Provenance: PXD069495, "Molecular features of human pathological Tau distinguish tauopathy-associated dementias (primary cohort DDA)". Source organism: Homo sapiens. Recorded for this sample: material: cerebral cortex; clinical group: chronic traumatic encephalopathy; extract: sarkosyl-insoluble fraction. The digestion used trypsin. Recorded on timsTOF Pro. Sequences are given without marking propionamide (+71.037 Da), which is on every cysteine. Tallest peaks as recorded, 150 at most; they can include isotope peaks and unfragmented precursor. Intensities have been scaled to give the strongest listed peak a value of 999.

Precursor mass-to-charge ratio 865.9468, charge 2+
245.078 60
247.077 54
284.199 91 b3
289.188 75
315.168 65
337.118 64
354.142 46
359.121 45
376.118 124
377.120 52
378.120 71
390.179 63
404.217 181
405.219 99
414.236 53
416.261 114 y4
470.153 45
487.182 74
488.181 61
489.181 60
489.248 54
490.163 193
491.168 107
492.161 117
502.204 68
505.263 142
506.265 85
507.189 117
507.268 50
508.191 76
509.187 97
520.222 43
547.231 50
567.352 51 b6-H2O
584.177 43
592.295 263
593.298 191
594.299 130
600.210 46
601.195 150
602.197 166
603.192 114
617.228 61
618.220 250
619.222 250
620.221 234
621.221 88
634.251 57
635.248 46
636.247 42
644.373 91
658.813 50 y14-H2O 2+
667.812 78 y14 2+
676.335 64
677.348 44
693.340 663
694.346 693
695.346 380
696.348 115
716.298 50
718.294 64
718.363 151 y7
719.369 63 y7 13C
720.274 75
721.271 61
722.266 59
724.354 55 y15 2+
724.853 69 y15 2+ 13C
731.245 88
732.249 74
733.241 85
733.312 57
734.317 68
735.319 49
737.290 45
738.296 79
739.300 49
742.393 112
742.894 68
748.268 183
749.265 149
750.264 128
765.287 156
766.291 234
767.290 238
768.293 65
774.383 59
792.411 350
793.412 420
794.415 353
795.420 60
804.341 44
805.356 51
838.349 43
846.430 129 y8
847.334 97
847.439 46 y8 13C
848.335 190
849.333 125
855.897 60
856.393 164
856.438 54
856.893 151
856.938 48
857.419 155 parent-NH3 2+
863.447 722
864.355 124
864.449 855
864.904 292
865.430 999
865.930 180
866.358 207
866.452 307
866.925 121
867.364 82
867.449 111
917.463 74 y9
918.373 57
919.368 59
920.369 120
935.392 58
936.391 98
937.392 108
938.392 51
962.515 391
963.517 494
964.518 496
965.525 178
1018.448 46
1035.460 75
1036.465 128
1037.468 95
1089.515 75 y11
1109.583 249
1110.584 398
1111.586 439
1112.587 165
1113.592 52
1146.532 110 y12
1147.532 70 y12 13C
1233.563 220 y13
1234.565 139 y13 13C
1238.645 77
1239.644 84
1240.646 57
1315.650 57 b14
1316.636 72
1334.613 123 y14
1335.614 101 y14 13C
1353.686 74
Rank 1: IAVLTSGGDAQGMNAAVR
Match probability: 0.90
Elemental formula: C71H123N23O25S
Bond coverage: 9 of 17
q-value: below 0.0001
Species: Homo sapiens
Measured neutral mass: 1729.879 Da